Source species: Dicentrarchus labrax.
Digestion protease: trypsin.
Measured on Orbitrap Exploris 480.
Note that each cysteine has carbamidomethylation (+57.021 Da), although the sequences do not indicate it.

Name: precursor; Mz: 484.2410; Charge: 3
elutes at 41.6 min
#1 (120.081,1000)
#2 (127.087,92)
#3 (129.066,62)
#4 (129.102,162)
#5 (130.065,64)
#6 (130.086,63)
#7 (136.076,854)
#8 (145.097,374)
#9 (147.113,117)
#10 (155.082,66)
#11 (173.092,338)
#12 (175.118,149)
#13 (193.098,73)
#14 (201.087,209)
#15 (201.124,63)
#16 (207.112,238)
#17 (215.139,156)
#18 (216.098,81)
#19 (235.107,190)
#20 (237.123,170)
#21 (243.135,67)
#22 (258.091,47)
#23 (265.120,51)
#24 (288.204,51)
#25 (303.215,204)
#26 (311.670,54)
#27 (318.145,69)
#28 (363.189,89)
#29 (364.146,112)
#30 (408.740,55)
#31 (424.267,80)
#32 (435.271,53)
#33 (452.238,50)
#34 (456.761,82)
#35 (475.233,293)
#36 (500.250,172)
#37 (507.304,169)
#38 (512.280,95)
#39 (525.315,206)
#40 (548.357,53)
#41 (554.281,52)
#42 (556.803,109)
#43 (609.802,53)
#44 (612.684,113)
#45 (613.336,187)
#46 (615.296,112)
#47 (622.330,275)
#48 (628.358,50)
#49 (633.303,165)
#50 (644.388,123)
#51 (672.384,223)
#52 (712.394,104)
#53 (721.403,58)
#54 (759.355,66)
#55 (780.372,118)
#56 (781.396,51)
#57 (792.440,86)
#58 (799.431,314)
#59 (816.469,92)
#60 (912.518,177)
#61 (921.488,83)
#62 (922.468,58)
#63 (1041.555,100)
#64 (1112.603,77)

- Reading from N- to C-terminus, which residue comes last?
  Arginine, written R.

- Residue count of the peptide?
  Its length is 12 residues.

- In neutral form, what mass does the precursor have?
  The calculation (m/z − 1.00728) × 3 returns 1449.701 Da.

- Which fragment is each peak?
  120.081 -> F immonium; 175.118 -> y1; 216.098 -> b2; 303.215 -> y2; 311.670 -> y5^2; 452.238 -> y8-18^2; 554.281 -> y9^2; 609.802 -> y10-17^2; 622.330 -> y5; 721.403 -> y6; 792.440 -> y7; 921.488 -> y8

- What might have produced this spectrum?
  1. TNQWEAVGFDKR (confident, 99%)

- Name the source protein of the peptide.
  Complement C3 (LOC127354389, A0A8C4HN87), residues 1015 to 1026.

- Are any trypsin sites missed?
  1, namely after K11.

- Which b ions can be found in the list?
  b2.

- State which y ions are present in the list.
  y1, y2, y5, y6, y7, y8 and y9.